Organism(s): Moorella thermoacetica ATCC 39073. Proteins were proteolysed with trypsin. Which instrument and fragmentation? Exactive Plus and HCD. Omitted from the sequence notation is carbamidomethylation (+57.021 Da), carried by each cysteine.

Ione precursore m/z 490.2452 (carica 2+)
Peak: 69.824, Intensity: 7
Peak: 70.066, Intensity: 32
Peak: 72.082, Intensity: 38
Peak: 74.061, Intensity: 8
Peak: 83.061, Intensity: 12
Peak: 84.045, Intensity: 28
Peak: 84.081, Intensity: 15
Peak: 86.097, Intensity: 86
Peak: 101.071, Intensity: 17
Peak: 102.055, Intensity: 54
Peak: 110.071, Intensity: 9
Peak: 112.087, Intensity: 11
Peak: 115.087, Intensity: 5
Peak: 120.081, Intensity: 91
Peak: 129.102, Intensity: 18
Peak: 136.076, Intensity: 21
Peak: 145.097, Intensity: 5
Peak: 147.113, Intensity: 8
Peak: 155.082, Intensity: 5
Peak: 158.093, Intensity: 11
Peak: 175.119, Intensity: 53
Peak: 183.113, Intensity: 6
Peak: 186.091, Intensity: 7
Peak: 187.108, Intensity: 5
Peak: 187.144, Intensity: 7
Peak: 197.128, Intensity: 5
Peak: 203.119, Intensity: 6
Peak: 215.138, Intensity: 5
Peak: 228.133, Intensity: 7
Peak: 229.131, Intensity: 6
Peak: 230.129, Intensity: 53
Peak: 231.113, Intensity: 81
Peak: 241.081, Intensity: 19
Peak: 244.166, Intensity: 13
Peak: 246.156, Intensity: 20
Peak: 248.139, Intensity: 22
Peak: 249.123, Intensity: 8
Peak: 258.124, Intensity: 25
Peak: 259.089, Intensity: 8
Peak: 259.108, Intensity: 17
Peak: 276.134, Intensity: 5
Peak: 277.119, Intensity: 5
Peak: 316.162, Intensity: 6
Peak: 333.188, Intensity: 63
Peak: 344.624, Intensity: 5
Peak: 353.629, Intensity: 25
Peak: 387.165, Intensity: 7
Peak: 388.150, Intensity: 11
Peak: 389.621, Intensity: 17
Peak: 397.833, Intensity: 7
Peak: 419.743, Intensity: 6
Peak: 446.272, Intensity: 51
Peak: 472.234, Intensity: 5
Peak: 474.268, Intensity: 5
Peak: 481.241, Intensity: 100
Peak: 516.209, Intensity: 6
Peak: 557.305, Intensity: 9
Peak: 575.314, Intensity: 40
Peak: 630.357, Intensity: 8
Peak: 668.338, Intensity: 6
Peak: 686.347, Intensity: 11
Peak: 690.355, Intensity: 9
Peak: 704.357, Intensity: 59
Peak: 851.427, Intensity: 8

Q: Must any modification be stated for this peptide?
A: None.

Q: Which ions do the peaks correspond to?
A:
| m/z | ion |
|---|---|
| 84.045 | imm E-18 |
| 86.097 | imm L/I |
| 101.071 | a1 |
| 102.055 | imm E |
| 112.087 | imm R-17 |
| 120.081 | imm F |
| 158.093 | y1-17 |
| 175.119 | y1 |
| 229.131 | y2-17 |
| 246.156 | y2 |
| 248.139 | a2 |
| 249.123 | int FE-28 |
| 258.124 | b2-18 |
| 259.108 | b2-17 |
| 276.134 | b2 |
| 277.119 | int FE |
| 316.162 | y3-17 |
| 333.188 | y3 |
| 387.165 | b3-18 |
| 388.150 | b3-17 |
| 446.272 | y4 |
| 481.241 | parent-18^2 |
| 516.209 | b4-18 |
| 557.305 | y5-18 |
| 575.314 | y5 |
| 686.347 | y6-18 |
| 704.357 | y6 |
| 851.427 | y7 |

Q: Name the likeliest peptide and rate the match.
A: QFEELSAR (0.99)

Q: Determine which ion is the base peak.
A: The peak at m/z 481.241 comes from parent-18^2, that is, the whole peptide after loss of water.

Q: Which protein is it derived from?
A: Probable nitronate monooxygenase (Moth_0946, Q2RJX7), residues 239 to 246 (not unique: other genes encoding it, 2).

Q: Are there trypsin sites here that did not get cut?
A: Count: 0.

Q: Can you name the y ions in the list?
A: y1, y2, y3, y4, y5, y6 and y7.